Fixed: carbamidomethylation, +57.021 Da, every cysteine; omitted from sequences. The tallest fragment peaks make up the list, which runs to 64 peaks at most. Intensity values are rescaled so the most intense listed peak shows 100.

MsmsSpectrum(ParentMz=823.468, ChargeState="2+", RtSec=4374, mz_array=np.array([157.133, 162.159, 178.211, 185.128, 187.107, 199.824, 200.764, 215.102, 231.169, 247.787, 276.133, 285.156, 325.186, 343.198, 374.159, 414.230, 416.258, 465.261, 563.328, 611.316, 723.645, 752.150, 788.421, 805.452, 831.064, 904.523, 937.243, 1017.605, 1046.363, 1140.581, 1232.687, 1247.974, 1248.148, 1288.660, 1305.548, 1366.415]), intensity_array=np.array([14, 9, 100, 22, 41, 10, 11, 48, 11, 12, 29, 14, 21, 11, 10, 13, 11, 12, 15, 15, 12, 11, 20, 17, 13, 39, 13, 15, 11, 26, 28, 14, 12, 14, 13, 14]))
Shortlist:
1. ALASAGGTLVELFGLAR: 99%
Mods: none | Chemical formula: C74H124N20O22 | Explained intensity: 34% | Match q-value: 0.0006 | Source protein: DNA-directed RNA polymerase subunit alpha (rpoA, A0QSL8) | Protein positions: 207-223 | Measured neutral mass: 1644.921 Da | Order not shown by the fragments: A1-L2, A3-S4, G6-T8, E11-L12, G14-R17
Fragment annotation: 904.523 [y8], 1232.687 [y12], 185.128 [b2], 325.186 [b4-H2O], 788.421 [y7-NH3], 805.452 [y7], 1017.605 [y9], 563.328 [y5], 611.316 [b8-H2O], 157.133 [a2], 414.230 [b5], 416.258 [y4], 343.198 [b4]

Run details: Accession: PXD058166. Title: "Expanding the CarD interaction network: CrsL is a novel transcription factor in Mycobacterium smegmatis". Organism: Mycolicibacterium smegmatis. Conditions of this sample: material: cells; genotype: CarD-FLAG; treatment: anhydrotetracycline induction; dose: 1 ng/mL anhydrotetracycline; time: exponential phase (6 h); medium: Middlebrook 7H9 with 0.2% glycerol and 0.05% Tween 80; extract: anti-FLAG immunoprecipitation eluate. The proteins underwent trypsin digestion. Note that the data were acquired on Orbitrap Fusion Lumos with HCD fragmentation.